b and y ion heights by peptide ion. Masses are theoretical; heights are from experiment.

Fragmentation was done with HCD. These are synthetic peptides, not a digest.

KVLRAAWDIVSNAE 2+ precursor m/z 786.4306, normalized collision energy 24
<peaks>
148.060(16) "y1"
219.098(18) "y2"
333.140(16) "y3"
420.173(31) "y4"
470.772(11) "b8^2+"
519.241(16) "y5"
527.314(17) "b9^2+"
576.848(33) "b10^2+"
620.364(16) "b11^2+"
632.325(6) "y6"
639.430(4) "b6"
677.385(51) "b12^2+"
712.904(100) "b13^2+"
722.383(6) "y13^2+"
825.509(9) "b7"
940.536(19) "b8"
1053.620(24) "b9"
1152.689(50) "b10"
1239.721(13) "b11"
</peaks>

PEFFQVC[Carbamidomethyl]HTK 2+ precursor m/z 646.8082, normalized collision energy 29
<peaks>
147.113(13) "y1"
227.103(100) "b2"
248.160(15) "y2"
374.171(45) "b3"
385.219(15) "y3"
386.692(1) "y6^2+"
460.226(5) "y7^2+"
521.239(9) "b4"
523.232(5) "b8^2+"
533.761(20) "y8^2+"
545.250(37) "y4"
573.755(7) "b9^2+"
598.282(10) "y9^2+"
644.318(31) "y5"
649.298(12) "b5"
748.366(10) "b6"
772.377(31) "y6"
908.397(6) "b7"
919.445(55) "y7"
1045.456(5) "b8"
1066.514(85) "y8"
1195.556(27) "y9"
</peaks>

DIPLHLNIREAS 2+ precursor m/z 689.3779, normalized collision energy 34
<peaks>
106.050(3) "y1"
177.087(1) "y2"
229.118(8) "b2"
326.171(8) "b3"
439.255(1) "b4"
462.231(6) "y4"
470.254(73) "y8^2+"
526.796(11) "y9^2+"
536.817(1) "b9^2+"
575.315(100) "y5"
575.322(100) "y10^2+"
576.314(5) "b5"
631.864(8) "y11^2+"
636.857(4) "b11^2+"
689.358(66) "y6"
802.442(31) "y7"
803.441(9) "b7"
939.501(24) "y8"
1052.585(8) "y9"
1149.637(15) "y10"
</peaks>

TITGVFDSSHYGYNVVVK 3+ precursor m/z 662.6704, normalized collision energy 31
<peaks>
147.113(30) "y1"
215.139(59) "b2"
246.181(34) "y2"
316.187(9) "b3"
345.250(13) "y3"
373.208(4) "b4"
539.788(6) "y9^2+"
626.820(11) "y11^2+"
684.333(13) "y12^2+"
714.825(9) "b13^2+"
757.867(46) "y13^2+"
778.446(26) "y7"
807.402(14) "y14^2+"
821.381(4) "b15^2+"
835.912(25) "y15^2+"
886.436(100) "y16^2+"
941.509(19) "y8"
1078.568(13) "y9"
1165.600(7) "y10"
1252.632(9) "y11"
1367.659(11) "y12"
1428.643(8) "b13"
1514.727(6) "y13"
</peaks>

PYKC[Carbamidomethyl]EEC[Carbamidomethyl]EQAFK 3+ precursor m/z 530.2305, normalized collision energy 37
<peaks>
147.113(100) "y1"
183.113(1) "y3^2+"
195.113(6) "b3^2+"
247.142(10) "y4^2+"
261.123(35) "b2"
294.181(84) "y2"
339.649(7) "b5^2+"
365.218(53) "y3"
389.218(15) "b3"
391.679(2) "y6^2+"
404.171(10) "b6^2+"
484.186(16) "b7^2+"
493.277(30) "y4"
548.707(20) "b8^2+"
549.249(10) "b4"
600.737(2) "y9^2+"
612.737(11) "b9^2+"
622.320(30) "y5"
648.255(2) "b10^2+"
664.784(19) "y10^2+"
678.292(9) "b5"
746.316(12) "y11^2+"
782.350(37) "y6"
807.334(11) "b6"
911.393(15) "y7"
967.365(4) "b7"
1040.435(12) "y8"
1096.407(6) "b8"
1200.466(33) "y9"
1224.466(2) "b9"
1295.503(1) "b10"
1328.561(1) "y10"
</peaks>

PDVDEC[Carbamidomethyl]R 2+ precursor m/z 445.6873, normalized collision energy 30
<peaks>
175.119(12) "y1"
213.087(54) "b2"
335.150(10) "y2"
464.192(23) "y3"
579.219(38) "y4"
678.288(63) "y5"
793.315(100) "y6"
</peaks>

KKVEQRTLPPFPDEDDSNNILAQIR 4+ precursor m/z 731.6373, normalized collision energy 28
<peaks>
129.102(20) "b2^2+"
175.119(14) "y1"
244.153(2) "y4^2+"
288.203(7) "y2"
300.695(2) "y5^2+"
356.266(2) "b3"
416.262(12) "y3"
487.299(45) "y4"
492.303(10) "b8^2+"
540.830(2) "b9^2+"
589.356(3) "b10^2+"
600.383(100) "y5"
632.655(2) "b16^3+"
661.665(5) "b17^3+"
662.890(35) "b11^2+"
694.344(3) "y12^2+"
699.680(5) "b18^3+"
713.467(12) "y6"
737.694(14) "b19^3+"
768.930(6) "b13^2+"
775.389(8) "b20^3+"
800.384(3) "y14^2+"
827.510(7) "y7"
833.452(5) "b14^2+"
879.449(3) "b23^3+"
890.965(6) "b15^2+"
948.479(11) "b16^2+"
991.995(7) "b17^2+"
1049.016(15) "b18^2+"
1106.037(25) "b19^2+"
1162.579(3) "b20^2+"
</peaks>